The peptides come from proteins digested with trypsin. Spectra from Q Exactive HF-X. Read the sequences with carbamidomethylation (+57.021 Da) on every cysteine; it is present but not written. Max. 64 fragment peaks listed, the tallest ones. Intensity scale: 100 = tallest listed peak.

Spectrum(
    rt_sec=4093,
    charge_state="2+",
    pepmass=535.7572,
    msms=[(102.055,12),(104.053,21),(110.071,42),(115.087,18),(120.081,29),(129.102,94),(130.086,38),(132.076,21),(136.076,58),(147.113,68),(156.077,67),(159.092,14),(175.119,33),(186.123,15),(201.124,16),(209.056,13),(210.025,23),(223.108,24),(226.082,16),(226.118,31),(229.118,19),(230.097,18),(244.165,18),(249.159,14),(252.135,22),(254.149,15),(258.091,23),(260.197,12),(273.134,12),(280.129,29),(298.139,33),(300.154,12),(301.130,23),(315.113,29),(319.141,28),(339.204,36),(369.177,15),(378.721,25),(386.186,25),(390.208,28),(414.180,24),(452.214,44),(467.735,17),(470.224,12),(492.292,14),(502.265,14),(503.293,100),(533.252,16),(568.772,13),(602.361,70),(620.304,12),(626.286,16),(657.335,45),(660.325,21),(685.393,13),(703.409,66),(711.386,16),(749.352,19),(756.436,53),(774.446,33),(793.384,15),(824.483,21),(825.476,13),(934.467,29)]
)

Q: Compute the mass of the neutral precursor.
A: The neutral mass is 1069.500 Da, from (m/z − 1.00728) × 2.

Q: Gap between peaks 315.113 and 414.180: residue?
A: Here the gap is 99.067, a match for valine (V) with its residue mass of 99.068.

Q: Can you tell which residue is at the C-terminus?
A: Histidine, symbol H.

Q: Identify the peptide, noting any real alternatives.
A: PCGVPQIYH [0.98]

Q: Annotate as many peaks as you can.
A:
  156.077 y1
  136.076 imm Y
  657.335 y5
  110.071 imm H
  315.113 b3
  319.141 y2
  386.186 a4
  414.180 b4
  258.091 b2
  301.130 y2-H2O
  230.097 a2

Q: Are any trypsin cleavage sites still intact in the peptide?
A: No, none.

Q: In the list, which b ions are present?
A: b2, b3 and b4.